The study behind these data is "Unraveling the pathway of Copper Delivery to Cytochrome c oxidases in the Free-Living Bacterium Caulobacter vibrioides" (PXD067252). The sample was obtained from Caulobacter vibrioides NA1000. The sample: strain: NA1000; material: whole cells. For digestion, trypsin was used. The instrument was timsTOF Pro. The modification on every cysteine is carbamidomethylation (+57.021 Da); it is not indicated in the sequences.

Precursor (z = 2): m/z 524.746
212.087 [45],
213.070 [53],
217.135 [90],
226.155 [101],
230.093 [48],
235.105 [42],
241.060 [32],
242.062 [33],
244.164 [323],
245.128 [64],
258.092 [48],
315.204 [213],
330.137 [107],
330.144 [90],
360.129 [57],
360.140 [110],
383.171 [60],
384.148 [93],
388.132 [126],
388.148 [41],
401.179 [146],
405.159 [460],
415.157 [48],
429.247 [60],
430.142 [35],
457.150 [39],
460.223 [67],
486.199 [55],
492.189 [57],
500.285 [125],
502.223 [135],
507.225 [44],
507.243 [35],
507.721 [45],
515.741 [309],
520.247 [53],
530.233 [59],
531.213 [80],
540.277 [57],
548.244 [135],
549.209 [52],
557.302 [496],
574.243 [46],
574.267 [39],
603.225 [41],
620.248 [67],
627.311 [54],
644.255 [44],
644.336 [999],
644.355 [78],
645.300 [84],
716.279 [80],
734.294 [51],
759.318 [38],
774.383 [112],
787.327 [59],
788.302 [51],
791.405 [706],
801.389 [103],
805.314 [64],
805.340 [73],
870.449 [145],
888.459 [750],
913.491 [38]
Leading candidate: CPFSGANAPK 99%
Formula: C45H69N13O14S; Bond coverage: 8 of 9; Source protein: Small ribosomal subunit protein bS18 (rpsR, B8GVN5); Taxon: Caulobacter vibrioides; Precursor neutral mass: 1047.477 Da; Order taken from the database: P9-K10
Ions assigned: [(217.14, "internal PF-CO"), (226.16, "y2-H2O"), (230.09, "a2"), (244.16, "y2"), (245.13, "internal PF"), (258.09, "b2"), (315.20, "y3"), (330.14, "internal SGAN"), (405.16, "b3"), (429.25, "y4"), (460.22, "internal PFSGA"), (492.19, "b4"), (500.29, "y5"), (515.74, "prec-H2O++"), (540.28, "y6-NH3"), (549.21, "b5"), (557.30, "y6"), (574.27, "internal PFSGAN"), (620.25, "b6"), (627.31, "y7-NH3"), (644.34, "y7"), (716.28, "b7-H2O"), (734.29, "b7"), (774.38, "y8-NH3"), (787.33, "b8-H2O"), (788.30, "b8-NH3"), (791.41, "y8"), (805.34, "b8"), (870.45, "y9-H2O"), (888.46, "y9")]